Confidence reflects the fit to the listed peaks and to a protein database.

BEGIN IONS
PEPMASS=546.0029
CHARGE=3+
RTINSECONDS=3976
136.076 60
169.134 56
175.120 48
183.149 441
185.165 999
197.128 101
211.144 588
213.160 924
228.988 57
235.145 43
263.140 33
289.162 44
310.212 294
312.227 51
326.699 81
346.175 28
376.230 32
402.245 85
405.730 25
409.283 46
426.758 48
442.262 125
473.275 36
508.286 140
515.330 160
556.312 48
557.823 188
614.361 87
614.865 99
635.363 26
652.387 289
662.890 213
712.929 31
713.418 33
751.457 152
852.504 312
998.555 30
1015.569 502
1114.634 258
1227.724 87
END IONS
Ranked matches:
#1 VIVPLVYTVHLLNR | very strong
Mods: none | Elemental formula: C78H130N20O18 | Calculated mass: 1634.9872 Da | Bonds covered: 12 of 13 | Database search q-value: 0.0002
Matched peaks:
136.08	immonium Y
169.13	int(VP-CO)
175.12	y1
183.15	int(PL-CO)
185.17	a2
197.13	int(VP)
211.14	int(PL)
213.16	b2
235.15	int(VY-CO)
263.14	int(VY)
289.16	y2
310.21	int(IVP)
312.23	b3
326.70	y5^2
376.23	y6^2
402.25	y3
409.28	b4
426.76	y7^2
442.26	y11^3
473.28	int(PLVY)
508.29	y8^2
515.33	y4
557.82	y9^2
614.36	y10^2
614.87	y10^2 13C
635.36	y5-NH3
652.39	y5
662.89	y11^2
751.46	y6
852.50	y7
998.56	y8-NH3
1015.57	y8
1114.63	y9
1227.72	y10

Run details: Recorded for this sample: organism: Metallosphaera javensis and Candidatus Micrarchaeota ARM-1; material: whole cells; treatment: co-culture with symbiont ARM-1. Digestion: trypsin. The mass spectrometer used was Orbitrap Exploris 480, with HCD as the fragmentation method.